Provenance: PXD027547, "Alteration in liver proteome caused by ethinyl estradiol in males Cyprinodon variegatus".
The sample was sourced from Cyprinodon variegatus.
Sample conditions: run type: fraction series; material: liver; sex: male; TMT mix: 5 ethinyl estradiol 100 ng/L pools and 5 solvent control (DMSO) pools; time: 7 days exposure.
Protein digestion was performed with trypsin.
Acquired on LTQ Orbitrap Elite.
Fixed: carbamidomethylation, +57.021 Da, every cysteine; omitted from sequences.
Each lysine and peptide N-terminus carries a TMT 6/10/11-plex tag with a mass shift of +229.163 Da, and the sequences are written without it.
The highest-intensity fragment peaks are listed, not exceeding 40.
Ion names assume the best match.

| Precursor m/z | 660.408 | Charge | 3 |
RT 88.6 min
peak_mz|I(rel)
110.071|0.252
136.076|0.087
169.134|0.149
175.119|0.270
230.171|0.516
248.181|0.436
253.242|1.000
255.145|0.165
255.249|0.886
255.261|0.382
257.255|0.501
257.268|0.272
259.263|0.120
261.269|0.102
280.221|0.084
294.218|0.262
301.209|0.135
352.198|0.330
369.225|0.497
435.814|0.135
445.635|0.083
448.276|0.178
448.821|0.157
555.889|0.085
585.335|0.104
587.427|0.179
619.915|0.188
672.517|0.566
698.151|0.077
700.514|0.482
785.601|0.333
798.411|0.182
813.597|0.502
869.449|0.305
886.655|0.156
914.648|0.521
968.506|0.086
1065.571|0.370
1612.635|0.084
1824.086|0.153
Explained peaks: 175.12 -> y1+, 230.17 -> intact tag, 255.15 -> y2-NH3+, 294.22 -> b1++, 352.20 -> y3-NH3+, 369.23 -> y3+, 448.82 -> b4-H2O++, 555.89 -> b6++, 587.43 -> b1+, 619.92 -> b8++, 672.52 -> a2+, 700.51 -> b2+, 785.60 -> a3+, 798.41 -> y8+, 813.60 -> b3+, 869.45 -> y9+, 886.66 -> a4+, 914.65 -> b4+, 1065.57 -> y11+
Putative peptide: KLITPVAGATAEPPR (prob. 0.99)
Bond coverage: 9 of 14
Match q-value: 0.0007
Protein's organism: Cyprinodon variegatus
Measured neutral mass: 1978.202 Da
Order taken from the database: P5-V6, A9-E12